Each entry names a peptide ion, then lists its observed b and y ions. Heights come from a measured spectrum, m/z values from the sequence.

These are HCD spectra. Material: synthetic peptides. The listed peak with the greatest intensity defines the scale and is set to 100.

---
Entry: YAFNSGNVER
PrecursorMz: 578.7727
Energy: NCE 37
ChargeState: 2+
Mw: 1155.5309
mz: [775.37,661.33,922.44,235.11,574.29,175.12,993.47,304.16,403.23,517.27,382.18,583.25,461.72,496.22]
rel_int: [100.00,89.26,82.52,71.44,49.39,45.51,32.76,15.14,12.63,11.82,4.41,0.69,0.57,0.54]
label: ["y7","y6","y8","b2","y5","y1","y9","y2","y3","y4","b3","b5","y8++","b4"]

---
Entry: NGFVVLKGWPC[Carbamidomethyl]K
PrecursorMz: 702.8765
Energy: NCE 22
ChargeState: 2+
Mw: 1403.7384
mz: [404.20,319.14,987.54,1001.56,647.30,888.48,1086.61,418.21,775.39,517.28,617.34,543.81,630.36,645.85,590.28,172.07,1258.64,147.11,307.14,815.48,758.46,1098.61]
rel_int: [100.00,88.09,73.93,69.09,65.09,61.77,54.15,50.93,39.67,29.47,29.44,25.37,21.37,19.41,16.77,14.88,13.54,11.25,11.19,8.22,7.40,5.01]
label: ["y3","b3","y8","b9","y5","y7","y9","b4","y6","b5","y10++","y9++","b6","y11++","y4","b2","b11","y1","y2","b8","b7","b10"]

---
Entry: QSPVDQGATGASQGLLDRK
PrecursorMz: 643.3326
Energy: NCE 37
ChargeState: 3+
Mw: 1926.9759
mz: [701.43,916.52,216.10,303.21,147.11,1044.58,1145.63,531.32,829.49,856.95,1273.69,418.24,637.35,758.89,313.15,522.79,987.56,1216.66,527.25,458.76]
rel_int: [100.00,64.20,57.71,55.75,53.79,50.27,41.04,37.79,35.84,31.89,29.03,27.15,22.50,16.99,16.81,16.10,15.83,15.71,13.96,12.66]
label: ["y6","y8","b2","y2","y1","y10","y11","y4","y7","y17++","y13","y3","y13++","y15++","b3","y10++","y9","y12","b5","y8++"]

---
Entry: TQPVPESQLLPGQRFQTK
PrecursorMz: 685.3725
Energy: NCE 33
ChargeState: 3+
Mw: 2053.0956
mz: [814.94,961.52,230.11,913.00,1074.61,864.47,864.48,701.89,1187.69,481.26,766.41,1402.78,248.16,1628.88,147.11,679.39,1315.75,426.23,327.17,807.45,652.33,594.35,537.81,523.29,1531.82,658.38,340.20]
rel_int: [100.00,97.95,50.29,26.56,19.49,13.18,13.18,12.30,8.38,7.43,4.93,4.90,4.30,3.95,3.47,3.41,3.39,2.89,2.69,2.29,1.79,1.73,1.24,0.96,0.66,0.63,0.44]
label: ["y14++","y8","b2","y16++","y9","y7","y15++","y12++","y10","y8++","y13++","y12","y2","y14","y1","y5","y11","b4","b3","y6","b6","y10++","y9++","y4","y13","y11++","y5++"]

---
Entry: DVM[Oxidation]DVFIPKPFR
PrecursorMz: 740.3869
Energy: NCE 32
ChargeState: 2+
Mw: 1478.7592
mz: [644.39,904.54,477.16,757.47,362.14,1118.64,419.24,576.23,1003.61,215.10,633.34,723.30,175.12,547.34,502.31,1265.67,559.82,452.77,836.39,682.87,322.19,379.24]
rel_int: [100.00,67.63,31.35,27.54,25.24,22.83,16.80,16.70,13.84,11.71,7.54,7.41,6.40,4.04,3.07,2.71,2.08,1.51,1.44,0.93,0.73,0.59]
label: ["y5","y7","b4","y6","b3","y9","y3","b5","y8","b2","y10++","b6","y1","y4","y8++","y10","y9++","y7++","b7","y11++","y2","y6++"]

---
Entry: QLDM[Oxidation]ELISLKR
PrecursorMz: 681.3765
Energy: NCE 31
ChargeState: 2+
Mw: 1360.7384
mz: [503.33,175.12,616.41,1120.60,858.54,560.81,242.15,303.21,416.30,1005.58,357.18]
rel_int: [100.00,97.36,83.40,56.05,36.87,21.34,16.32,16.05,15.62,10.25,4.90]
label: ["y4","y1","y5","y9","y7","y9++","b2","y2","y3","y8","b3"]

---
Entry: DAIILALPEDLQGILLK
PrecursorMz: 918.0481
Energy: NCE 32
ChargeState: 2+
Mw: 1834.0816
mz: [300.16,1125.65,413.24,597.36,1238.74,1309.77,526.32,543.39,147.11,1422.86,260.20,187.07,784.53,373.28,671.45,563.33,899.56,486.36,1164.65,710.44]
rel_int: [100.00,86.57,58.59,40.45,24.02,20.23,15.77,14.97,14.36,10.53,9.74,7.79,7.60,7.12,6.88,5.50,5.04,4.97,4.35,3.52]
label: ["b3","y10","b4","b6","y11","y12","b5","y5","y1","y13","y2","b2","y7","y3","y6","y10++","y8","y4","b11","b7"]

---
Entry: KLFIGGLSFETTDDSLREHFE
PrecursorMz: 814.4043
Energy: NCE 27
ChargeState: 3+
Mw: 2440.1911
mz: [148.06,1100.51,970.44,1074.04,1026.98,1157.06,242.19,295.13,1005.51,675.30,917.45,941.93,502.34,516.74,1032.47,389.25,624.78,830.42]
rel_int: [100.00,88.17,70.80,48.65,48.17,45.00,33.73,30.22,27.44,24.80,23.62,22.67,17.28,16.46,15.43,13.79,11.99,11.45]
label: ["y1","y19++","y17++","b19++","y18++","y20++","b2","y2","b18++","y11++","y7","y16++","b4","y8++","y8","b3","y10++","y6"]